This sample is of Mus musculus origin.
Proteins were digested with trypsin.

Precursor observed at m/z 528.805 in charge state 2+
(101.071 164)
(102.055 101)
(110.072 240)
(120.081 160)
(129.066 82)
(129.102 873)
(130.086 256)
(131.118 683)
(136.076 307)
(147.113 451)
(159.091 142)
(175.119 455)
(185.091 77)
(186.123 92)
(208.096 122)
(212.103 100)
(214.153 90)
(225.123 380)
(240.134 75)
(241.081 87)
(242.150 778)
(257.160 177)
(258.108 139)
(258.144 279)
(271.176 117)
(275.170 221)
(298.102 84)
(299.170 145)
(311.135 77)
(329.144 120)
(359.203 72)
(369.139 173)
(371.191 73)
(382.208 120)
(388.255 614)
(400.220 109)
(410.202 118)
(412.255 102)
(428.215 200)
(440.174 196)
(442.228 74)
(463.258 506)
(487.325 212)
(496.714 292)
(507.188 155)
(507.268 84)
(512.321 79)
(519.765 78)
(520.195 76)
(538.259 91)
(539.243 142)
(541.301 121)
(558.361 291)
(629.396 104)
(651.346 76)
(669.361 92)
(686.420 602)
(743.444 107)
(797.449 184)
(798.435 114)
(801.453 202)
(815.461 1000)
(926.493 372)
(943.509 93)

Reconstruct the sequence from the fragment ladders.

For the precursor at m/z 528.805 in charge state 2+, the neutral mass is 1055.595 Da.

Starting from water plus a proton (19.018), the y series reads from the C-terminus:
y1 147.113: +128.095 = K
y2 275.170: +128.057 = Q
y3 388.255: +113.085 = L/I
y4 487.325: +99.070 = V
y5 558.361: +71.036 = A
y6 629.396: +71.035 = A
y7 686.420: +57.024 = G
y8 815.461: +129.041 = E
y9 943.509: +128.048 = Q
Gap from the last y ion to MH+: 113.09 = L/I

The b series goes from the N-terminus, and its starting value is a proton (1.007):
b2 242.150: +241.143 = a gap (could be L/I + Q, in either order)
b3 371.191: +129.041 = E
b4 428.215: +57.024 = G
b(n) 669.361: +241.146 = a gap (could be L/I + Q, in either order)
MH+ minus water minus the last b ion: 369.23 = a stretch that the mass alone does not identify

The matched peptide is IQEGAAVLQK, calculated mass 1055.598 Da. These steps cannot tell L from I.

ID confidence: near certain
Peak assignments: {"101.071": "Q immonium", "102.055": "E immonium", "129.066": "int(GA)", "129.102": "y1-H2O", "130.086": "y1-NH3", "147.113": "y1", "214.153": "a2", "225.123": "b2-NH3", "242.150": "b2", "257.160": "y2-H2O", "258.108": "int(QE)", "258.144": "y2-NH3", "275.170": "y2", "299.170": "int(GAAV)", "329.144": "int(EGAA)", "371.191": "b3", "388.255": "y3", "400.220": "a4", "410.202": "b4-H2O", "412.255": "int(AVLQ)", "428.215": "b4", "463.258": "y9-H2O++", "487.325": "y4", "558.361": "y5", "629.396": "y6", "651.346": "b7-H2O", "669.361": "b7", "686.420": "y7", "797.449": "y8-H2O", "798.435": "y8-NH3", "815.461": "y8", "926.493": "y9-NH3", "943.509": "y9"}